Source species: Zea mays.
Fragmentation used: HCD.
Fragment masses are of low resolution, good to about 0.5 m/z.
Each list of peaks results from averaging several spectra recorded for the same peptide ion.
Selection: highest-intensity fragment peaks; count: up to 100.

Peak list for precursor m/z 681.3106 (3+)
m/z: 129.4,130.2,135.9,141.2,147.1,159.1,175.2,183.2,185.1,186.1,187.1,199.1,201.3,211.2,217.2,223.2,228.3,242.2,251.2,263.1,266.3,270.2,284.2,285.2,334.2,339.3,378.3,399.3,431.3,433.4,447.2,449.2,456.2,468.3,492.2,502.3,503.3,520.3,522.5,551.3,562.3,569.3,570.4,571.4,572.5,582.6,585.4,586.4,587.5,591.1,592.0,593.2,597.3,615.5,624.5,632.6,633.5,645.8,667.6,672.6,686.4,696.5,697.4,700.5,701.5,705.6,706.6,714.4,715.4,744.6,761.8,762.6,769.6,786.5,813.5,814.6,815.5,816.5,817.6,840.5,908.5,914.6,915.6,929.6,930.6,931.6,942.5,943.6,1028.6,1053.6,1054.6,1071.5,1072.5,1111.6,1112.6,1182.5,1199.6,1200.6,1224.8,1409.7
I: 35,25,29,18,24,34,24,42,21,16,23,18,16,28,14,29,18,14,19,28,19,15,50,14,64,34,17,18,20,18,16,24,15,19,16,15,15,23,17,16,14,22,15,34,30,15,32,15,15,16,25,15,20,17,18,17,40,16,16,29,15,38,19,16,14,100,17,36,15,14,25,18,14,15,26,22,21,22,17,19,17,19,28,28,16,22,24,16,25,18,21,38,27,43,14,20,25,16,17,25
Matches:
1. ADM[Oxidation]DALPLQEEVEWDHK [99%]
Theoretical neutral mass: 2040.9099 Da
Intensity explained: 33%
Bonds covered: 14 of 16
What each peak is: 147.1 y1, 284.2 y2, 399.3 y3, 585.4 y4, 714.4 y5, 813.5 y6, 942.5 y7, 1071.5 y8, 1199.6 y9, 1409.7 y11, 705.6 y11^2+, 187.1 b2, 334.2 b3, 449.2 b4, 520.3 b5, 633.5 b6, 615.5 b11^2+, 266.3 y2-H2O, 502.3 b5-H2O, 492.2 a5, 159.1 immonium W, 586.4 y4 iso1, 715.4 y5 iso1, 943.6 y7 iso1, 1072.5 y8 iso1, 1200.6 y9 iso1